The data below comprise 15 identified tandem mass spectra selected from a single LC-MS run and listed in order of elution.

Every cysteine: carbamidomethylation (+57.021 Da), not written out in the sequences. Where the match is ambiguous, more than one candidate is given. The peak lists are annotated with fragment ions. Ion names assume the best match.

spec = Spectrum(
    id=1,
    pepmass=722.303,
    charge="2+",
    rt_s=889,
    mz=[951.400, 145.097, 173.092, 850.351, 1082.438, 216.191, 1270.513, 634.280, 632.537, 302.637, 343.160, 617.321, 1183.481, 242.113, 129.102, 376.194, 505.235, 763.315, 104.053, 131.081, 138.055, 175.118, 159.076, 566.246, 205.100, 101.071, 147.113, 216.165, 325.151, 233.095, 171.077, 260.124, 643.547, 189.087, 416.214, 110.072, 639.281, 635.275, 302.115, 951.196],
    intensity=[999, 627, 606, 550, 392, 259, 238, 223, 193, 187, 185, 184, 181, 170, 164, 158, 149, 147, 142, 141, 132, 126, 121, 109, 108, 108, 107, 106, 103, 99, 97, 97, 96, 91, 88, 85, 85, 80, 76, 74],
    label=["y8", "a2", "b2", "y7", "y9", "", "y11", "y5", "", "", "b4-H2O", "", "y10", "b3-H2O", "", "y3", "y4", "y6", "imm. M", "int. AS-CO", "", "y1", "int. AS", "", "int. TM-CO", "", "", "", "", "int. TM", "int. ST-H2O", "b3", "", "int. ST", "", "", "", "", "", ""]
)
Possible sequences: {"TASTMTSEEESNR with an M+1 precursor": "90%"}
Calculated monoisotopic mass: 1441.5991 Da
Source protein: Golgin subfamily A (EmuJ_000517600, A0A068Y3Z7)
Species: Echinococcus multilocularis
Residues whose order the peaks leave open: T1-A2, S11-N12

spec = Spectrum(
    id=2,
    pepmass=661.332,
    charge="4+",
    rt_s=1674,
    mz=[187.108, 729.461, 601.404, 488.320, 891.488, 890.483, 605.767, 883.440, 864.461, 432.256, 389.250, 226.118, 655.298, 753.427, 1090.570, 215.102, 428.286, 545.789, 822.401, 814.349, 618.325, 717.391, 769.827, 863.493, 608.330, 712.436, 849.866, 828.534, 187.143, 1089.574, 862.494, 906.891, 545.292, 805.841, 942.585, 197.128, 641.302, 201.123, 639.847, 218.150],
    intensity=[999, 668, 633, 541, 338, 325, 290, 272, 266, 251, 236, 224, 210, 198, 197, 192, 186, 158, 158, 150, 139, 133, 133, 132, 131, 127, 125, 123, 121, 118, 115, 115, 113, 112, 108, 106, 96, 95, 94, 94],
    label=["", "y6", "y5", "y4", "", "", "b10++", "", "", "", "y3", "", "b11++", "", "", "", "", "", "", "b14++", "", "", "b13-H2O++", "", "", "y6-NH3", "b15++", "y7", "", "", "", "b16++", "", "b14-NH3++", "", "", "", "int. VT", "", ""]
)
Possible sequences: {"KENINGHECQVCSAANVQIVTLR with an M+2 precursor": "90%"}
Calculated monoisotopic mass: 2639.2908 Da
Source protein: Ankyrin repeat domain containing protein (EmuJ_000151300, A0A087VZT6)
Species: Echinococcus multilocularis
Residues whose order the peaks leave open: K1-Q10, C12-A14, T21-R23

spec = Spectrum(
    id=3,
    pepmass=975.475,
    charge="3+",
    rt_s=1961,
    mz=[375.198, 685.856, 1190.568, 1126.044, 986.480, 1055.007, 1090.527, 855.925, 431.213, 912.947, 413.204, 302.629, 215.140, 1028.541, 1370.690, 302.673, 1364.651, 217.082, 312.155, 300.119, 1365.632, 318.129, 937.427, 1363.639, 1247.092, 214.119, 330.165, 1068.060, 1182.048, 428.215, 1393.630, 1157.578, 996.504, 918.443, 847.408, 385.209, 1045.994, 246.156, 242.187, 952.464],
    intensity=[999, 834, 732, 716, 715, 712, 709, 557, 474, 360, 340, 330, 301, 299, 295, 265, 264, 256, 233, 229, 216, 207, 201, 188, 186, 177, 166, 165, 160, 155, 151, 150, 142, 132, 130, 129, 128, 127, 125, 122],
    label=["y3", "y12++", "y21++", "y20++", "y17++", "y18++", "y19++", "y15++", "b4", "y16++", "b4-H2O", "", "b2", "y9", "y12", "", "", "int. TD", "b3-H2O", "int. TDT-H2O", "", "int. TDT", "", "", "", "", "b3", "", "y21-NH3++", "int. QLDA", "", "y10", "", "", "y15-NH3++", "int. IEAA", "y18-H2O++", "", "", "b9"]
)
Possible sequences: {"LTDTIEAAHFNPQDGREPLSQLDAER with an M+1 precursor": "99%"}
Calculated monoisotopic mass: 2922.4108 Da
Source protein: Septin (EmuJ_000552000, A0A068Y7B5)
Species: Echinococcus multilocularis
Residues whose order the peaks leave open: L1-T2, P12-D14, G15-R16, P18-D23, A24-R26

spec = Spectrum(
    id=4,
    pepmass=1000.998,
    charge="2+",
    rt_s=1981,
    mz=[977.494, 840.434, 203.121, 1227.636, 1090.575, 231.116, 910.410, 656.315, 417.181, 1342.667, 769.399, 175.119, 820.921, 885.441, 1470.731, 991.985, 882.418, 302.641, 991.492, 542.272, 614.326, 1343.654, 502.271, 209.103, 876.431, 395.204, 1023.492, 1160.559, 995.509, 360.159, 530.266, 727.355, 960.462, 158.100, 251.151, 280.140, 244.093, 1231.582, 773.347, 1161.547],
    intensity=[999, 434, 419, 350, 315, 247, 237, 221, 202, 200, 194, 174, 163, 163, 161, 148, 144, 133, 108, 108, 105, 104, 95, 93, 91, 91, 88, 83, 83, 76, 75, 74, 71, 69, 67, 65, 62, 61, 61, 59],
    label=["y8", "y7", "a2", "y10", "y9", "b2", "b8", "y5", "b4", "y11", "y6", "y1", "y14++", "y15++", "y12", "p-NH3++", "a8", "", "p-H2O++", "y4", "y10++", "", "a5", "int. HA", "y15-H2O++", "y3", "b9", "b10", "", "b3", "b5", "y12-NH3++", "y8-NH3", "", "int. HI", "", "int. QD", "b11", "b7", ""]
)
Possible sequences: {"MVEGIQDHIHALNFGYR with an M+1 precursor": "99%"}
Calculated monoisotopic mass: 1998.9734 Da
Source protein: thioredoxin-disulfide reductase (NADPH) (EmuJ_000222300, A0A087W1F1)
Species: Echinococcus multilocularis
Residues whose order the peaks leave open: M1-V2, G15-Y16

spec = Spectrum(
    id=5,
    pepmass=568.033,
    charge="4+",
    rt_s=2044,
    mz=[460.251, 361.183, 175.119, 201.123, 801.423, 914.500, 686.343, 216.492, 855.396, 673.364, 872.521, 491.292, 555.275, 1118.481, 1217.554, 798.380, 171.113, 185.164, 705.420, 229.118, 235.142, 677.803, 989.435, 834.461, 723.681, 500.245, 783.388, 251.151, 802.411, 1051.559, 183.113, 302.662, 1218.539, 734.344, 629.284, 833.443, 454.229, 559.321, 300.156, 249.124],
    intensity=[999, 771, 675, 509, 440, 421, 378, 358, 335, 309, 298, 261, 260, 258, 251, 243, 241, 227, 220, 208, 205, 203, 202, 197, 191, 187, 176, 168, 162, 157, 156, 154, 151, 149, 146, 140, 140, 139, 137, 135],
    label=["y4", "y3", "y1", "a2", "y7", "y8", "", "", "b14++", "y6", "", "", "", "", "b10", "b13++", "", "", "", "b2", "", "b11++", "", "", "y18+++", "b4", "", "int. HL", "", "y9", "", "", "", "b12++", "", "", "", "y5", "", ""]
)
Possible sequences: {"VEDRLDSCIEHLQNVVGER with an M+1 precursor": "99%"}
Calculated monoisotopic mass: 2267.0964 Da
Source protein: GMP synthase (glutamine-hydrolyzing) (EmuJ_001198000, A0A068XUU5)
Species: Echinococcus multilocularis
Residues whose order the peaks leave open: D3-R4, L5-E10, G17-E18

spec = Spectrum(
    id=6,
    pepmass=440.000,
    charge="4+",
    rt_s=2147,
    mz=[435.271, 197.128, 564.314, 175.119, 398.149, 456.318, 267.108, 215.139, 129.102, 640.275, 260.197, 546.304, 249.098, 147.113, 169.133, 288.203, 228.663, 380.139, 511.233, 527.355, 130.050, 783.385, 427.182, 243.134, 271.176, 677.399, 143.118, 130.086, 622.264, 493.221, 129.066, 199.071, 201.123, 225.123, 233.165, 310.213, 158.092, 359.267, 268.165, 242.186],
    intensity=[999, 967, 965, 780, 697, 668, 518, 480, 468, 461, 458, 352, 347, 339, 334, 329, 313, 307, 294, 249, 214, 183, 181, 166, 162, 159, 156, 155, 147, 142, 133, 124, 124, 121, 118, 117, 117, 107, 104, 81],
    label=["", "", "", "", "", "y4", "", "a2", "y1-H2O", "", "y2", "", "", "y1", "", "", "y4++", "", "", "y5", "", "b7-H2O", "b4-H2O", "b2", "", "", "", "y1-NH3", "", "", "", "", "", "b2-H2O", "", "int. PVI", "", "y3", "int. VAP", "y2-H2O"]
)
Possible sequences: {"EISDLKDISEVAPVIK with an M+1 precursor": "90%"}
Calculated monoisotopic mass: 1754.9666 Da
Source protein: T-complex protein 1 subunit theta (EmuJ_000683800, A0A068YAT9)
Species: Echinococcus multilocularis
Residues whose order the peaks leave open: E1-I2, S3-V11

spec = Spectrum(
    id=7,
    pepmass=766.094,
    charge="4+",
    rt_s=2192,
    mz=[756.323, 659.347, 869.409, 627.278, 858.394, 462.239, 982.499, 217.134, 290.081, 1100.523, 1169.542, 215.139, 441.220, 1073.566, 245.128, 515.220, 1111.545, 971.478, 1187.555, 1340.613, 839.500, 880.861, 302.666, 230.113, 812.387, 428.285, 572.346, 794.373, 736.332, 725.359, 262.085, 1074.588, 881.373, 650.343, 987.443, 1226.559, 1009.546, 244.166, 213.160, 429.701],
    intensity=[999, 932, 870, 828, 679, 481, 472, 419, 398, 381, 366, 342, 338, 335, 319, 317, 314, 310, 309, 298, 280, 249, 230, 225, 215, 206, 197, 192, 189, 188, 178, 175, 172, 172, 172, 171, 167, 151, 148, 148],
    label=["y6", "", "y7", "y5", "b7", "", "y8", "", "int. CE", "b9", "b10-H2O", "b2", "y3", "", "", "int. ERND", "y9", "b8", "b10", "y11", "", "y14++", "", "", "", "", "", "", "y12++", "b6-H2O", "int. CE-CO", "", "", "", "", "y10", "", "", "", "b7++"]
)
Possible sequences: {"LTEERNDLESLCEMNDELLEGEHER with an M+1 precursor": "99%"}
Calculated monoisotopic mass: 3059.3448 Da
Source protein: Dynactin subunit 1 (EmuJ_001179500, A0A068XU45)
Species: Echinococcus multilocularis
Residues whose order the peaks leave open: L1-T2, E3-D7, C12-E13, G21-E22, H23-R25

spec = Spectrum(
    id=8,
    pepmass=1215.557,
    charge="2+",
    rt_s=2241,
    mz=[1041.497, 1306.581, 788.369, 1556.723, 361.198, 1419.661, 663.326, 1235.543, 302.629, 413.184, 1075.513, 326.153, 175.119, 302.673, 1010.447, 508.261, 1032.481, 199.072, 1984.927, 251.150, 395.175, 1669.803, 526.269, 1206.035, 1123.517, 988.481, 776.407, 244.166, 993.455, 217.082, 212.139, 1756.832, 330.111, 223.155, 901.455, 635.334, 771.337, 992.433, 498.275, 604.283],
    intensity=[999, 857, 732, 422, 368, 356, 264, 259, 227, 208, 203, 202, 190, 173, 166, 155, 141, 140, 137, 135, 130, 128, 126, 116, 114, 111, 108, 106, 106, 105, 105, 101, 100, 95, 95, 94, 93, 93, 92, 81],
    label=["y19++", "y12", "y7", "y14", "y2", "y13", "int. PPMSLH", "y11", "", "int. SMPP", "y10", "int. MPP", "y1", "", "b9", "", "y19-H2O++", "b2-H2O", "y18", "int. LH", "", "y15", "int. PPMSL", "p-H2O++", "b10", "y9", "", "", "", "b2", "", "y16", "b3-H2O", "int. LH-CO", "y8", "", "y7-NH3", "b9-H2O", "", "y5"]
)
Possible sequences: {"ESMPPMSLHIACSSLPSGGEWR with an M+1 precursor": "99%"}
Calculated monoisotopic mass: 2428.0974 Da
Source protein: Microtubule associated protein 1A (EmuJ_000733000, A0A068Y5F7)
Species: Echinococcus multilocularis
Residues whose order the peaks leave open: E1-S2, P5-M6, P16-S17, G18-E20

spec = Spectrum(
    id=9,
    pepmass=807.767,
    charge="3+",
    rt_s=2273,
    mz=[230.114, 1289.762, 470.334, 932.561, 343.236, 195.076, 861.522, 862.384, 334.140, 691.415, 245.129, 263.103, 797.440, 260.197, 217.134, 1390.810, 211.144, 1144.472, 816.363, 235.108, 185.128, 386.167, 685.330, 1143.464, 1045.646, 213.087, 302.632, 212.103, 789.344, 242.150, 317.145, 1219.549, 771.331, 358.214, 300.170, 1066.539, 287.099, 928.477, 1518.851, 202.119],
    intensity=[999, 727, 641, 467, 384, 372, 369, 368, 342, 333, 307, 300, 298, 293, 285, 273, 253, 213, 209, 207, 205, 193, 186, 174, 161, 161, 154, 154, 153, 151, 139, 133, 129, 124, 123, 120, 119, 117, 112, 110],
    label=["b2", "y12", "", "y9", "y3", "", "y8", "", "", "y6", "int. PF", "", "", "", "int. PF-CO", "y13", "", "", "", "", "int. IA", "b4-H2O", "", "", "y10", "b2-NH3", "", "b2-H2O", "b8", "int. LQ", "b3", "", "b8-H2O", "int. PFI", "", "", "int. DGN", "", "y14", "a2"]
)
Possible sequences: {"TQSSDGNVLQTPFIAGIGYKPVK with an M+1 precursor": "99%"}
Calculated monoisotopic mass: 2419.2747 Da
Source protein: Thyroid hormone receptor interactor 10 (EmuJ_000125900, A0A087VYS2)
Species: Echinococcus multilocularis
Residues whose order the peaks leave open: T1-Q2, S4-V8, P12-F13, G16-I17, G18-K20, P21-K23

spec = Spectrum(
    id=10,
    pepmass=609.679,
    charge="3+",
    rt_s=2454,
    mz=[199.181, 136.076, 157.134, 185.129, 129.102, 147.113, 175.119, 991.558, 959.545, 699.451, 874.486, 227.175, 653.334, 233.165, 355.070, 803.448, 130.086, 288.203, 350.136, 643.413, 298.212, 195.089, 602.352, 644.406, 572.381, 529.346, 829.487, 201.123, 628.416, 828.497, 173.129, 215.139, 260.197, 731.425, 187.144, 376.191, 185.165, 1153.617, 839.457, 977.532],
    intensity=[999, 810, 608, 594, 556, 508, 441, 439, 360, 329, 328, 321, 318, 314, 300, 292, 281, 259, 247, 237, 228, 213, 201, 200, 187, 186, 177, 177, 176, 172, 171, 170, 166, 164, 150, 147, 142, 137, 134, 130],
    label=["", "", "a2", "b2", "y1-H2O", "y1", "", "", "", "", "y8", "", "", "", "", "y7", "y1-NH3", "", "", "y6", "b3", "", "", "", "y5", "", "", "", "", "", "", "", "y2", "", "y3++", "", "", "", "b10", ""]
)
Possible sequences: {"IAIVGSGPSGLACAAQLIK with an M+1 precursor": "99%"}
Calculated monoisotopic mass: 1825.0132 Da
Source protein: glutamate synthase (NADH) (A0A068Y3C2)
Species: Echinococcus multilocularis
Residues whose order the peaks leave open: I1-A2, V4-G10, A15-Q16

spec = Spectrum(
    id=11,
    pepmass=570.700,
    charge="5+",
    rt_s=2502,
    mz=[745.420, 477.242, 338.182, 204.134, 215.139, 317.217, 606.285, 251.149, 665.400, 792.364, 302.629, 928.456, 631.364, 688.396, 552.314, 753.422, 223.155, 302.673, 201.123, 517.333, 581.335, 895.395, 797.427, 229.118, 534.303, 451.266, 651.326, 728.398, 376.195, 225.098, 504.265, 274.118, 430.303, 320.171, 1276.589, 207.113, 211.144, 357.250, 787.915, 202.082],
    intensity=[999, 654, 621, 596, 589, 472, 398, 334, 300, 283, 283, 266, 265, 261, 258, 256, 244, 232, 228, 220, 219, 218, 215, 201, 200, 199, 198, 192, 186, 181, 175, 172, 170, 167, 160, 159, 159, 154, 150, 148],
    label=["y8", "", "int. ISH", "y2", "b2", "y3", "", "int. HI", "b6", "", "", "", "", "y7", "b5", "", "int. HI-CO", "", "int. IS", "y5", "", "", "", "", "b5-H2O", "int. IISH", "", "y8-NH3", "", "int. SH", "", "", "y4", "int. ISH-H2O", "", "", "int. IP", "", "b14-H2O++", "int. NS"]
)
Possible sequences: {"TIISHIPDDRLIMSFGSGYGGNSLLGK with an M+1 precursor": "90%"}
Calculated monoisotopic mass: 2847.4589 Da
Residues whose order the peaks leave open: T1-I2, I3-H5, P7-Y19, G21-N22, G26-K27

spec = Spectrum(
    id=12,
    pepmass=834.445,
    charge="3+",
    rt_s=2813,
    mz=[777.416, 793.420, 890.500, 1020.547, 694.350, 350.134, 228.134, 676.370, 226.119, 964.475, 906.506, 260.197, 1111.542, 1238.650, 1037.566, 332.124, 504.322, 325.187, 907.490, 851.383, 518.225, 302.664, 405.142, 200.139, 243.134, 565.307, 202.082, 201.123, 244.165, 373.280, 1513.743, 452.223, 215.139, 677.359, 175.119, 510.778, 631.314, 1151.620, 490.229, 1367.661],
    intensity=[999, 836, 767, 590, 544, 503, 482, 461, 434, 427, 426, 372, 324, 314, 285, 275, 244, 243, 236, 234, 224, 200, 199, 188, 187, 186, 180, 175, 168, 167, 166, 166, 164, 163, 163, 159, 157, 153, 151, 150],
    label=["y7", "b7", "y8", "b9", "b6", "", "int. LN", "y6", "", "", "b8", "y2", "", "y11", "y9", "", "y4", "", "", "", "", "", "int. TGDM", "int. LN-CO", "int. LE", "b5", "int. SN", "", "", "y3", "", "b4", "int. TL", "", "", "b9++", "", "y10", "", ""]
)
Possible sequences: {"VNHTLEVLNLESNFITGDMILK with an M+1 precursor": "99%"}
Calculated monoisotopic mass: 2499.3043 Da
Residues whose order the peaks leave open: V1-T4, L10-E11, G17-D18, L21-K22

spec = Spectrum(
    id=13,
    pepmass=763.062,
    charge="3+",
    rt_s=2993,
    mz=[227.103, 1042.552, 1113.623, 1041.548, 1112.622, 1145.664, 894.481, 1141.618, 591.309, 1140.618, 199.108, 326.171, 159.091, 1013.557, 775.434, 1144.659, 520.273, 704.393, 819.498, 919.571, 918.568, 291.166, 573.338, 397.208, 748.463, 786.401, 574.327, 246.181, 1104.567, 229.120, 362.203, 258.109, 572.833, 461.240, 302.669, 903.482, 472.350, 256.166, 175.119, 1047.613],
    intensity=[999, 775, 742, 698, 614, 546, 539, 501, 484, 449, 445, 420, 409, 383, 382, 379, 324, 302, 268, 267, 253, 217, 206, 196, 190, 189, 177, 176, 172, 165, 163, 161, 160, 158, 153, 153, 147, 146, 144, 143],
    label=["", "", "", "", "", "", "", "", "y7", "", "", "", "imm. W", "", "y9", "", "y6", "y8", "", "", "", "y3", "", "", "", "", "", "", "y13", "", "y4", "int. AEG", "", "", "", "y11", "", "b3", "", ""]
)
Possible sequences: {"GVVEQLLAEGWSNGAALASAASGK with an M+1 precursor": "90%"}
Calculated monoisotopic mass: 2285.1652 Da
Source protein: Oligopeptidase (EmuJ_000466300, A0A068Y590)
Species: Echinococcus multilocularis
Residues whose order the peaks leave open: G1-V3, E4-W11, S12-N13, G14-A15, S19-A20, S22-K24

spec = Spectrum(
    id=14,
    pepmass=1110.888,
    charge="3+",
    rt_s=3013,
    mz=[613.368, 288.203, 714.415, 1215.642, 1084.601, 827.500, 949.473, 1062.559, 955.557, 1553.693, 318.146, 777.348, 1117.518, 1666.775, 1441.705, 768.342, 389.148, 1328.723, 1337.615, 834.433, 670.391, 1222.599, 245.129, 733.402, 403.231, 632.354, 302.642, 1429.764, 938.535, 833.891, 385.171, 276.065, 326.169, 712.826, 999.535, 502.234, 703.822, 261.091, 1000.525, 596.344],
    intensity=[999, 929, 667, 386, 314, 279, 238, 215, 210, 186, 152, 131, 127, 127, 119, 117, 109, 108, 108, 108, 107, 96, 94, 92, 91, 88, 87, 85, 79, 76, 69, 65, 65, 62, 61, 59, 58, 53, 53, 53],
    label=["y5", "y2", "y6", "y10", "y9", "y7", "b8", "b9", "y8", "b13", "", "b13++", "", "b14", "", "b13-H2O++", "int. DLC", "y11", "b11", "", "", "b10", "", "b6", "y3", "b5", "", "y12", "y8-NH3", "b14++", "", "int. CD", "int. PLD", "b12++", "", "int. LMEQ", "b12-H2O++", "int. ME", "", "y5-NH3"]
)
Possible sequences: {"RLTNFTTDLCDSEIYATLMEQITPLDLR with an M+1 precursor": "99%"}
Calculated monoisotopic mass: 3328.6319 Da
Source protein: Fimbrin (EmuJ_000786800, A0A068Y664)
Species: Echinococcus multilocularis
Residues whose order the peaks leave open: R1-F5, T7-D8, Y15-A16, P24-L25, L27-R28

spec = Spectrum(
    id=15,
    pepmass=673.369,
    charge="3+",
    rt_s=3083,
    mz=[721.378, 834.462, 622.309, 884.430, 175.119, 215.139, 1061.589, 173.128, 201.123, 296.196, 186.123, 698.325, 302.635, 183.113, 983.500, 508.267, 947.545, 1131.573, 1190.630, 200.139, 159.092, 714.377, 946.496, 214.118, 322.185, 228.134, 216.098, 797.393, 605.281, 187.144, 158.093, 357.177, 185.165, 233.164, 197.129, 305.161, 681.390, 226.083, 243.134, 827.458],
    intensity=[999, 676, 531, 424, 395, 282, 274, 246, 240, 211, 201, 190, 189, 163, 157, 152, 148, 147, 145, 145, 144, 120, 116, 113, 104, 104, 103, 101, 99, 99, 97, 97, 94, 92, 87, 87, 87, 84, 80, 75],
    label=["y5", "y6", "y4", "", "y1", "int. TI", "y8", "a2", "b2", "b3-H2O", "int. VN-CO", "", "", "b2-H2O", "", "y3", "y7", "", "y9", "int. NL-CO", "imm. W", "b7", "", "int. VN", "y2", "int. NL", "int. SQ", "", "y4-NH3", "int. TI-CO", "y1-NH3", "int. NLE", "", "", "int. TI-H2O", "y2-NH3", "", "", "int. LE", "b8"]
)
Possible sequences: {"VTIASQNLENLLVNWFR with an M+1 precursor": "99%"}
Calculated monoisotopic mass: 2016.0793 Da
Source protein: Exocyst complex component 5 (EmuJ_000342100, A0A068Y2K2)
Species: Echinococcus multilocularis
Residues whose order the peaks leave open: V1-T2, I3-N7

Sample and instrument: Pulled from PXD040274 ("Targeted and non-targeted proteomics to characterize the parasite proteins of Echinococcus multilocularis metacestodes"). Sample source (organism): Echinococcus multilocularis. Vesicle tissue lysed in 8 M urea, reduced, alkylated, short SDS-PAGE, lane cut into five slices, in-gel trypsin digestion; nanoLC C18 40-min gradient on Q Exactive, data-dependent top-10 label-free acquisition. Recorded for this sample: material: metacestode vesicle tissue; method: nanoLC C18, Q Exactive, data-dependent label-free. Enzymatic digestion was performed using trypsin. Fragmentation was done with HCD.